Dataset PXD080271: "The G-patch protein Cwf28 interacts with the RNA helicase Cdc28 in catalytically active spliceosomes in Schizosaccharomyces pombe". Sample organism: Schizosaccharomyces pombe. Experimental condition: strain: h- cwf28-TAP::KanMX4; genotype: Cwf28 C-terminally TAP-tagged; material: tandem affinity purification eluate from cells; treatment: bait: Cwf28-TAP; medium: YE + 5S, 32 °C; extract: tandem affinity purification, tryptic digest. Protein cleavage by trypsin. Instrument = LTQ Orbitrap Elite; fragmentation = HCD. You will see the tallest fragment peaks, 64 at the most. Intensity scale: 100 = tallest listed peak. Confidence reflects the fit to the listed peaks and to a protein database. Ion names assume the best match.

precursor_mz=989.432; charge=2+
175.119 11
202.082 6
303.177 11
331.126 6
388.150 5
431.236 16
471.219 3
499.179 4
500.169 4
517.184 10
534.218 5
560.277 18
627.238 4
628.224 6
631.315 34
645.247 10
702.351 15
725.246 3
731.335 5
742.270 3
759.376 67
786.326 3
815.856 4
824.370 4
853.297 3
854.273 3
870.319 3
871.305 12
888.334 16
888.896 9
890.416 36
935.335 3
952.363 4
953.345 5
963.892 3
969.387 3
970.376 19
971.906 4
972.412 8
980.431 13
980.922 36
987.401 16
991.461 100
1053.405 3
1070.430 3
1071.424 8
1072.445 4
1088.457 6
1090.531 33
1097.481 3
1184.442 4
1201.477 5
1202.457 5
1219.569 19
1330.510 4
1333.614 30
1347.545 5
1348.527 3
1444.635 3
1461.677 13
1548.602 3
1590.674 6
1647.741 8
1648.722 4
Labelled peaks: [(175.119, "y1+"), (303.177, "y2+"), (431.236, "y3+"), (560.277, "y4+"), (631.315, "y5+"), (702.351, "y6+"), (759.376, "y7+"), (890.416, "y8+"), (991.461, "y9+"), (1090.531, "y10+"), (1219.569, "y11+"), (1333.614, "y12+"), (1461.677, "y13+"), (731.335, "y13++"), (1647.741, "y15+"), (824.370, "y15++"), (888.896, "y16++"), (202.082, "b2+"), (331.126, "b3+"), (388.150, "b4+"), (517.184, "b5+"), (645.247, "b6+"), (888.334, "b8+"), (987.401, "b9+"), (1088.457, "b10+"), (1347.545, "b13+"), (1444.635, "y13-NH3+"), (815.856, "y15-NH3++"), (499.179, "b5-H2O+"), (500.169, "b5-NH3+"), (627.238, "b6-H2O+"), (628.224, "b6-NH3+"), (742.270, "b7-NH3+"), (870.319, "b8-H2O+"), (871.305, "b8-NH3+"), (969.387, "b9-H2O+"), (970.376, "b9-NH3+"), (1070.430, "b10-H2O+"), (1071.424, "b10-NH3+"), (1201.477, "b11-H2O+"), (1202.457, "b11-NH3+"), (1330.510, "b13-NH3+"), (980.431, "precursor-H2O++"), (980.922, "precursor-NH3++"), (471.219, "internal-QNEV")]
Putative peptide: SNEGEQNEVTMGAAEQQR (confident)
Chemical formula: C76H124N26O34S; Monoisotopic mass: 1976.8494 Da; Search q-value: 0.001; Species: Schizosaccharomyces pombe; Precursor neutral mass: 1976.849 Da; Peptide ends: one end was not made by the enzyme